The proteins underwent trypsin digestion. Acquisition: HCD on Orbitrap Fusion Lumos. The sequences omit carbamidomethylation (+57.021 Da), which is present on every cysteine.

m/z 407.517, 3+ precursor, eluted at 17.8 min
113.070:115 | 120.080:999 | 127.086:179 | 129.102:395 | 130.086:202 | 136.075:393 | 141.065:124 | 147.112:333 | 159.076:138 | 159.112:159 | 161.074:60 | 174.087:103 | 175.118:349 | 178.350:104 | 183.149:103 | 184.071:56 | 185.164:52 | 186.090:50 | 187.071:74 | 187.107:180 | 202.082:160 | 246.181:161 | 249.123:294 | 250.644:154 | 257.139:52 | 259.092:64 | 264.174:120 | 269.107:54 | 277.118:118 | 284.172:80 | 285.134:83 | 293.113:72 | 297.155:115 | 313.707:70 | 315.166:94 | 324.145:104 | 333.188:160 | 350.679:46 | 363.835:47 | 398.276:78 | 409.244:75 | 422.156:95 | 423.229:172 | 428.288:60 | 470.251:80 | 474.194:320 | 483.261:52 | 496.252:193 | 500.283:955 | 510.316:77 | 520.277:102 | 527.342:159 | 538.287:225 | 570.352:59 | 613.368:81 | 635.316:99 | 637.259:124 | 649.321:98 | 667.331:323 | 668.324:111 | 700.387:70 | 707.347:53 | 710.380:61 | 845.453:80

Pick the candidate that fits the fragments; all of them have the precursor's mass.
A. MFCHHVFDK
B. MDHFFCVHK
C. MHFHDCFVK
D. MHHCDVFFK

Final answer: C, MHFHDCFVK. Ion matches (b and y): 1 for A, 2 for B, 4 for C and 2 for D.

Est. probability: 98%
Peak assignments: y1 (147.112), y2 (246.181), y8(3+) (363.835), b2 (269.107), b4(2+) (277.118), y1-18 (129.102), y1-17 (130.086), immonium F (120.080)